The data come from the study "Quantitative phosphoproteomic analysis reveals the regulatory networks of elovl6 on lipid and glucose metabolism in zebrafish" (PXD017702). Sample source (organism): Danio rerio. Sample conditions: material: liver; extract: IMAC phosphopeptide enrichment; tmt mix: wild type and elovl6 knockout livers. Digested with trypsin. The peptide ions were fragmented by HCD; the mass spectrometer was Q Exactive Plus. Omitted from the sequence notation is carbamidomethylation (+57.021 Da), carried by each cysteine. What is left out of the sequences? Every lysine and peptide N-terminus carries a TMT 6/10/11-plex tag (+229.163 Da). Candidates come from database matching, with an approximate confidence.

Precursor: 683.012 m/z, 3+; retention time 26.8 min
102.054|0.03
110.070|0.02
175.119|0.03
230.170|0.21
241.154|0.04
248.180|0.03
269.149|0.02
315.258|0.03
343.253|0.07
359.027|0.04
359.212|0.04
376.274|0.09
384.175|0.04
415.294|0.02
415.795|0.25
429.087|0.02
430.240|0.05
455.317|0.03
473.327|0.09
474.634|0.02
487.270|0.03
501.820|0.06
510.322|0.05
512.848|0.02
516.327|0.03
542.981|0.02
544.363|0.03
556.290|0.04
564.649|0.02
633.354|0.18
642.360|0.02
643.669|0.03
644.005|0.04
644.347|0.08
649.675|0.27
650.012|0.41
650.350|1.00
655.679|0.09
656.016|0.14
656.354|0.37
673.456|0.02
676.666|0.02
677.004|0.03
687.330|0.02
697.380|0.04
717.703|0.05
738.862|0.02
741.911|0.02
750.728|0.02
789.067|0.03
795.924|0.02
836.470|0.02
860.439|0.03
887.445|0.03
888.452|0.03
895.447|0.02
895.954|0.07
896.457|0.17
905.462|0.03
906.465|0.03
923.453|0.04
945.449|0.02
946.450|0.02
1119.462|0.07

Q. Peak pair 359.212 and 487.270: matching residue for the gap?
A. The distance between the peaks is 128.058, which fits the residue mass of glutamine (Q), 128.059.

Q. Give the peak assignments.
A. 650.350 precursor-H3PO4+++; 415.795 y3++; 230.170 intact tag; 376.274 y1; 473.327 y2; 1119.462 b8-H3PO4; 501.820 y5++; 556.290 b3-H3PO4; 697.380 y8++; 359.212 b1; 677.004 precursor-H2O+++; 102.054 imm. E; 455.317 y2-H2O; 487.270 b2; 738.862 b9-H3PO4++; 795.924 y10-H3PO4++; 687.330 b4-H3PO4

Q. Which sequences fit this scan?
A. EQS[Phospho]MMEGDKPK - high, 99%

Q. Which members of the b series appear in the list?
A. b1 and b2.

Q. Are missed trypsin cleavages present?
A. Zero missed sites.